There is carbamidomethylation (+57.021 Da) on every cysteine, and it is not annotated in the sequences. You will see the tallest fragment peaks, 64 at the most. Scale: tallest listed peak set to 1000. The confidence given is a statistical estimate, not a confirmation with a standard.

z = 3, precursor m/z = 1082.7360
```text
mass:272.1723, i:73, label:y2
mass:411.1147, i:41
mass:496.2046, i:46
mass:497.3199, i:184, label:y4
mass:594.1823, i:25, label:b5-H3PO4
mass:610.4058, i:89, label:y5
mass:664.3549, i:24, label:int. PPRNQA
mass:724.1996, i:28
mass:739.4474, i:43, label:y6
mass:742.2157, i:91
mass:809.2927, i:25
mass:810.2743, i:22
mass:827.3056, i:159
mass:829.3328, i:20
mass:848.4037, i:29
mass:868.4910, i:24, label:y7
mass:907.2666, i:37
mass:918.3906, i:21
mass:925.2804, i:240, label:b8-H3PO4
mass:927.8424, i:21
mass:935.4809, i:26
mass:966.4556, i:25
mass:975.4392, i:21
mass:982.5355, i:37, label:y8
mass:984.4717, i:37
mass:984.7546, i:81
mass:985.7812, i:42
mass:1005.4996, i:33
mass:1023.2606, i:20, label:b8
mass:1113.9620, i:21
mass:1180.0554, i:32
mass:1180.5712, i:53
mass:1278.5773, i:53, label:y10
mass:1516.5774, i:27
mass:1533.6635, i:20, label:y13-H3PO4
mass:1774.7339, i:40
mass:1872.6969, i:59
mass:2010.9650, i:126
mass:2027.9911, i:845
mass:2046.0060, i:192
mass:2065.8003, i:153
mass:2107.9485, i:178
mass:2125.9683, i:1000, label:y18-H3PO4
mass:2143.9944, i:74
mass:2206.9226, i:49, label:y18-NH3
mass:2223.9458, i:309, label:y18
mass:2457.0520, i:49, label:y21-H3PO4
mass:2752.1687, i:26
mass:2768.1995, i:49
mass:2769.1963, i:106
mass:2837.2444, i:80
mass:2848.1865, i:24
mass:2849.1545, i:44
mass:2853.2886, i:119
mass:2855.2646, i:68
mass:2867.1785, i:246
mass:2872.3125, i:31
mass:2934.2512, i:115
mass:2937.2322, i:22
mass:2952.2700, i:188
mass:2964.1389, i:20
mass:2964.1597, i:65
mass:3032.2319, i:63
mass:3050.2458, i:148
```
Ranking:
  IS(+79.97)DS(+79.97)ESEDPPRNQAS(+79.97)DS(+79.97)ENEELPKPR [weak]
  IS(+79.97)DSES(+79.97)EDPPRNQAS(+79.97)DS(+79.97)ENEELPKPR [very weak]
  ISDS(+79.97)ES(+79.97)EDPPRNQAS(+79.97)DS(+79.97)ENEELPKPR [very weak]
These differ only in where the modification sits.
From protein: Protein IWS1 homolog (IWS1, Q96ST2)
Organism: Homo sapiens
Measured neutral mass: 3245.186 Da

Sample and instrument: Sampled organism(s): Homo sapiens. The digestion used trypsin. Data acquired on Q Exactive HF-X. Fragment m/z values are singly charged equivalents where a charge could be assigned, and as recorded otherwise.